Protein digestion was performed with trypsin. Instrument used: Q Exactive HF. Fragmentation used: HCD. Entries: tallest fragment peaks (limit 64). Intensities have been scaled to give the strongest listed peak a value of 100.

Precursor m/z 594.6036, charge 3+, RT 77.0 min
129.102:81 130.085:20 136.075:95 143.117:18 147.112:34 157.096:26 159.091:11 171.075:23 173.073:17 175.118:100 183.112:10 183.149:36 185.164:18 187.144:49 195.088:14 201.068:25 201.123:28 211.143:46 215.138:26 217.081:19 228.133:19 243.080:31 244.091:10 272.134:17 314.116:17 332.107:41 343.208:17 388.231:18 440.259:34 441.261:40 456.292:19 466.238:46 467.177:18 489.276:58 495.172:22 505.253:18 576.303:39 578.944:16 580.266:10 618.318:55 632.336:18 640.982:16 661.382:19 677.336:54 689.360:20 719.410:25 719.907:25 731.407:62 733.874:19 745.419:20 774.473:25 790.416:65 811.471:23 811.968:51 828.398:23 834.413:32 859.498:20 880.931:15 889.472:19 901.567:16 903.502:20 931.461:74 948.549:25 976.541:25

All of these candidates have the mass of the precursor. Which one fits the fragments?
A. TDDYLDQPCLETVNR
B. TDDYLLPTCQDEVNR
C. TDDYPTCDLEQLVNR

(A)
The number of matched b and y ions is 11 for A, 5 for B and 5 for C.

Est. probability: 99%
Annotation: 136.08 is Imm-Y; 175.12 is y(1); 217.08 is b(2); 272.13 is y(2)-NH3; 332.11 is b(3); 388.23 is y(3); 466.24 is y(8)²⁺; 467.18 is a(4); 489.28 is y(4); 495.17 is b(4); 618.32 is y(5); 731.41 is y(6); 834.41 is y(7); 931.46 is y(8)